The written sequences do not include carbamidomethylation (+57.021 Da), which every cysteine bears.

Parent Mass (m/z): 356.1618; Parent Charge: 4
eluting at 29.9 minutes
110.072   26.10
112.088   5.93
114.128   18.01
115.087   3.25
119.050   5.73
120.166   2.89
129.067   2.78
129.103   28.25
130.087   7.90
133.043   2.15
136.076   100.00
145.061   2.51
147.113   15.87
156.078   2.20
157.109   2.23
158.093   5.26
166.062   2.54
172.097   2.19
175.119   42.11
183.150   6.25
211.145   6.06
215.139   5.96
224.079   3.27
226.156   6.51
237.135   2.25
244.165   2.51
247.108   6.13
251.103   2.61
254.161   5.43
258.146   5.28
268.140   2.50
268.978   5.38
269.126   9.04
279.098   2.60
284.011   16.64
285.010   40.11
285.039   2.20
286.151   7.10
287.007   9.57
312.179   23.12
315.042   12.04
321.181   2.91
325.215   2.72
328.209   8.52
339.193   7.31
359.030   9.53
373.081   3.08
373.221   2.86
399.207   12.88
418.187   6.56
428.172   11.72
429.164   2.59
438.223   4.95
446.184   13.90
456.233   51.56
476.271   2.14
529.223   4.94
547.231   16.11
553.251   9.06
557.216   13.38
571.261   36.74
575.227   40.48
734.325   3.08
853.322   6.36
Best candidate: IERCEYDGSHR
Assignment confidence: near certain, 99%
Elemental formula: C57H88N20O21S
Calculated monoisotopic mass: 1420.6154 Da
Explained intensity: 56%
Backbone bonds with an ion: 6 of 10
Protein: Prolow-density lipoprotein receptor-related protein 1 (LRP1, Q07954)
Peak assignments: Imm-Y at 136.076, y4 at 456.233, y1 at 175.119, ERCE internal at 575.227, y5 at 571.261, Imm-H at 110.072, y2 at 312.179, ERC internal at 446.184, y3 at 399.207, ERC-H2O internal at 428.172, y5-H2O at 553.251, ER internal at 286.151, a2 at 215.139, Imm-R-NH3 at 112.088, y1-NH3 at 158.093, y4-H2O at 438.223, y6 at 734.325, YD-CO internal at 251.103, YD internal at 279.098, GS internal at 145.061, ER-H2O internal at 268.140, y1-H2O at 157.109, Imm-C(cam) at 133.043

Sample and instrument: The biological material was derived from Homo sapiens. Recorded for this sample: strain: HEK293T; material: cells; method: Q Exactive, data-dependent MS/MS. Proteins were subjected to digestion with trypsin. Fragmented using HCD.